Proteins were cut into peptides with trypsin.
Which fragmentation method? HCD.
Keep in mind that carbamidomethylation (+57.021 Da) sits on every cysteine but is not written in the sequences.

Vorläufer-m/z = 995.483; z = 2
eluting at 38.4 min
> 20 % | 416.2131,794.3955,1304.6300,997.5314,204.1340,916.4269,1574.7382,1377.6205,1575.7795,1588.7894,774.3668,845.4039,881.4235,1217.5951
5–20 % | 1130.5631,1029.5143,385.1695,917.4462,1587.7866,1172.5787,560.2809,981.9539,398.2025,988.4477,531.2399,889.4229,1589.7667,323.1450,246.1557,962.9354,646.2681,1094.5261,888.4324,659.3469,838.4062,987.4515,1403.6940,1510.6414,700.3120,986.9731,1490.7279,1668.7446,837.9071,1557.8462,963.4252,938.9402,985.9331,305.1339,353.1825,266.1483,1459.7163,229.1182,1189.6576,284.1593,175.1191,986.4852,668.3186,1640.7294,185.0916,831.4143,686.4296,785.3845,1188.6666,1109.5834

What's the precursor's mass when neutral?
It is 1988.951 Da, since (m/z − 1.00728) × 2 gives that value.

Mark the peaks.
204.1340	y2 +GK
416.2131	y4 +PD
531.2399	y5 +D
646.2681	y6 +D
774.3668	y7 +K
845.4039	y8 +A
916.4269	y9 +A
1029.5143	y10 +L
1130.5631	y11 +T
1217.5951	y12 +S
1304.6300	y13 +S
1403.6940	y14 +V
1490.7279	y15 +S
1587.7866	y16 +P
794.3955	y16^2
837.9071	y17^2 +S
881.4235	y18^2 +S
938.9402	y19^2 +D
229.1182	b2 +LD
1459.7163	b15
1574.7382	b16 +D
398.2025	y4-18
785.3845	y16-18^2
385.1695	b4-18
668.3186	b7-18
986.4852	parent-18^2
986.9731	parent-17^2
185.0916	int. SP
266.1483	int. PSV-18
284.1593	int. PSV
838.4062	y17^2 M+1
1588.7894	y16 M+1

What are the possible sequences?
LDSSPSVSSTLAAKDDPDGK [almost certain]

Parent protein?
Treacle protein (TCOF1, Q13428), residues 1225 to 1244.

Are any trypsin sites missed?
1 missed: after K14.

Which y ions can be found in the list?
y2, y4, y5, y6, y7, y8, y9, y10, y11, y12, y13, y14, y15, y16, y17, y18 and y19.

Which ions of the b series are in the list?
b2, b15 and b16.